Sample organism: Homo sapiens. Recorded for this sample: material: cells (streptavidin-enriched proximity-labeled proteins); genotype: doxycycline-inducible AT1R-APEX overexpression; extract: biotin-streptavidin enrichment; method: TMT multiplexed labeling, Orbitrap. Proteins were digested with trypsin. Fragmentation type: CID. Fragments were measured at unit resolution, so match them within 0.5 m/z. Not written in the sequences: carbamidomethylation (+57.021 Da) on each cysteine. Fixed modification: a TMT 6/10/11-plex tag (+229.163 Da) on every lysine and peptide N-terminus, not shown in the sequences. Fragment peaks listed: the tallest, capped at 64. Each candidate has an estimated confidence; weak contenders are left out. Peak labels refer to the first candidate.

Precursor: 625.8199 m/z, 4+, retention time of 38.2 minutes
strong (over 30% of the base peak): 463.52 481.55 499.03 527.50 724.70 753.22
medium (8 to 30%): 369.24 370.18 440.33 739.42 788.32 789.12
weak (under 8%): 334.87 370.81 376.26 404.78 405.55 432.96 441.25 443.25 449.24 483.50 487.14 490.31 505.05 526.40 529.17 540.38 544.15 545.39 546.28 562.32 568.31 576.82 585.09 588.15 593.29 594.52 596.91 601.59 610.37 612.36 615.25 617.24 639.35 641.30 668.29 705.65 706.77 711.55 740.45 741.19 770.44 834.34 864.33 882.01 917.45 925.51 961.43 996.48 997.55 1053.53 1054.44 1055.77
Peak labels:
mz,ion
369.24,y3 +PPR
440.33,y4 +A
568.31,y5 +Q
639.35,y6 +A
961.43,y9 +PPQ
481.55,y9++
610.37,y11++ +EE
724.70,y13++ +PM
753.22,y14++ +G
788.32,y15++ +A
443.25,b3 +AAA
540.38,b4 +P
668.29,b5 +Q
739.42,b6 +A
925.51,b7 +W
463.52,b7++
996.48,b8 +A
499.03,b8++
1053.53,b9 +G
527.50,b9++
441.25,y4 M+1
740.45,b6 M+1
997.55,b8 M+1
1054.44,b9 M+1
First choice: AAAPQAWAGPMEEPPQAQAPPR [almost certain]
Monoisotopic mass: 2499.2532 Da; Intensity explained: 75%; Backbone bonds with an ion: 13 of 21; Protein: Drebrin (DBN1, Q16643); Order taken from the database: A1-A3, P10-M11, P14-Q16, P20-R22